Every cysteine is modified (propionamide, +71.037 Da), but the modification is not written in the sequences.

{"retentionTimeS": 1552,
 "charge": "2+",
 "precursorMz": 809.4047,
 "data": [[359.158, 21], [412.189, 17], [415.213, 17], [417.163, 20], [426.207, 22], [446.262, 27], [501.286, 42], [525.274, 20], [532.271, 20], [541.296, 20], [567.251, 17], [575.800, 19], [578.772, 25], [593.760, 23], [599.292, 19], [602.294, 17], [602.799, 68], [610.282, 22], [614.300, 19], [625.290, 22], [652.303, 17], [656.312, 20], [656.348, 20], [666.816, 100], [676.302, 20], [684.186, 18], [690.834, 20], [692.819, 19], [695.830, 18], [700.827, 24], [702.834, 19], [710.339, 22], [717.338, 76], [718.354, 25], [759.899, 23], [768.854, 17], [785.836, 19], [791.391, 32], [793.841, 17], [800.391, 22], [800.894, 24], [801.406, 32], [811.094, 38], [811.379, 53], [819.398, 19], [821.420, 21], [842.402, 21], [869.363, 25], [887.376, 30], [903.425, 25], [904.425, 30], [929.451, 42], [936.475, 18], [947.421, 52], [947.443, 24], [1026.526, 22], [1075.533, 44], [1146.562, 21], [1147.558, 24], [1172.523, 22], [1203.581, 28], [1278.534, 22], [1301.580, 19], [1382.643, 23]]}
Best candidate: ALTEGAKEEGGEEVAK, probability 0.99
PTMs: none; Error: +3.4 ppm; Bonds covered: 10 of 15; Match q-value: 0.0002; From protein: Band 4.1-like protein 3 (EPB41L3, Q9Y2J2); Protein's organism: Homo sapiens; Measured neutral mass: 1616.795 Da; Cleavage: one end was not made by the enzyme; Stretches of unproven order: A1-L2, G10-E12, A15-K16
Ions assigned:
b(4) 415.21
y(4) 446.26
b(6)-H2O 525.27
y(12)^2 602.29
y(13)^2 666.82
b(14)^2 700.83
y(14)^2 717.34
precursor-H2O^2 800.39
precursor-NH3^2 800.89
b(9) 929.45
y(9) 947.42
y(10) 1075.53
y(11) 1146.56
y(11) isotope 1147.56
b(12) 1172.52
y(12) 1203.58
b(13) 1301.58
b(14)-H2O 1382.64

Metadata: Sample origin: Homo sapiens. Experimental condition: material: cerebral cortex; clinical group: chronic traumatic encephalopathy; extract: sarkosyl-insoluble fraction. Enzymatic digestion was performed using trypsin. For these measurements the instrument was timsTOF Pro.